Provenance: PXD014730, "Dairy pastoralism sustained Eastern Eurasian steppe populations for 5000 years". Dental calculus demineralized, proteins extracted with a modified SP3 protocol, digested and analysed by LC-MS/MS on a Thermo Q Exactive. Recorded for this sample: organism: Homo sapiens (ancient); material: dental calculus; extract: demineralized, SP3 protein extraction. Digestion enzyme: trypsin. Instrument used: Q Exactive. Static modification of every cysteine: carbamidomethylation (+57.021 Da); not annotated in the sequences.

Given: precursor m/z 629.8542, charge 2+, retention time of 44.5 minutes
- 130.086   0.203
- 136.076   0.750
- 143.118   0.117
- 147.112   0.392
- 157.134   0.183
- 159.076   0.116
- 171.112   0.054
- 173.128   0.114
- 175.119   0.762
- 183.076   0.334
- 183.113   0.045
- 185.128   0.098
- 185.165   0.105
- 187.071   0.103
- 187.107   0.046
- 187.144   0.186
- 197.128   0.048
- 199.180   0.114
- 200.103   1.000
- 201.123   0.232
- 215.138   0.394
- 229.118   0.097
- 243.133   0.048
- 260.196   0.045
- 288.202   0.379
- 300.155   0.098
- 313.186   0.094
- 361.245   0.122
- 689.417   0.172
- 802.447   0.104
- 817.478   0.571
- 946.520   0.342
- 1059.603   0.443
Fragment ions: {"147.112": "y1 +K", "260.196": "y2 +L", "361.245": "y3 +T", "689.417": "y7", "817.478": "y9 +GA", "946.520": "y10 +E", "1059.603": "y11 +L", "200.103": "b2 +AQ", "313.186": "b3 +L", "130.086": "y1-NH3", "183.076": "b2-NH3", "159.076": "int(EG-CO)", "173.128": "int(TV-CO)", "183.113": "int(TV-H2O)", "187.071": "int(EG)", "187.144": "int(TL-CO)", "197.128": "int(TL-H2O)", "201.123": "int(TV)", "215.138": "int(TL)", "243.133": "int(LE)", "300.155": "int(LEG)"}
Best match: AQLEGAGATVTLK (0.99)
Mods: none
Molecular formula: C54H95N15O19
Precursor error: +0.8 ppm
Share of listed intensity explained: 64%
Backbone bonds with an ion: 7 of 12
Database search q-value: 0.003
Measured neutral mass: 1257.694 Da
Stretches of unproven order: A1-Q2, G5-A6, G7-V10